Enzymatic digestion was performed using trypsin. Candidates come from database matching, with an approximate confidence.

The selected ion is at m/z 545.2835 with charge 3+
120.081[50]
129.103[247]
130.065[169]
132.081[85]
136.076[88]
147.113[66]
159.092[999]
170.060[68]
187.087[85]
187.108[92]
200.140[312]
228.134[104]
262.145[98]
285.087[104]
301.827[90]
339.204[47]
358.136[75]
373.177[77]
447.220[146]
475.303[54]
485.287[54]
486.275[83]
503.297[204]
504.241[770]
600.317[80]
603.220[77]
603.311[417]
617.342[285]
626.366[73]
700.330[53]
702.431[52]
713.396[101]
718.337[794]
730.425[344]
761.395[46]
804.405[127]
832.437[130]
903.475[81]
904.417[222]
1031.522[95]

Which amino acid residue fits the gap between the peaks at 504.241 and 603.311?
Taking the difference yields 99.070, in agreement with valine (V), residue mass 99.068.

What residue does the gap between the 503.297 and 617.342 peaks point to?
Taking the difference yields 114.045, in agreement with asparagine (N), residue mass 114.043.

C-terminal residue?
It is lysine (K).

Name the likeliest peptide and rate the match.
NIKFNIWDVGGQDK (99%)

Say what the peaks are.
F immonium 120.081, y_1-H2O 129.103, y_1 147.113, W immonium 159.092, y_3-NH3++ 187.087, a_2 200.140, b_2 228.134, b_3-NH3 339.204, internal-GGQD 358.136, y_4 447.220, a_4 475.303, b_4-H2O 485.287, b_4-NH3 486.275, b_4 503.297, y_5 504.241, b_5-NH3 600.317, y_6 603.311, b_5 617.342, y_7-H2O 700.330, a_6 702.431, b_6-NH3 713.396, y_7 718.337, b_6 730.425, y_8 904.417, b_8 1031.522

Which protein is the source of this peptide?
ADP-ribosylation factor 6 (SMACR_06922, A0A8S8ZYF3), residues 61 to 74.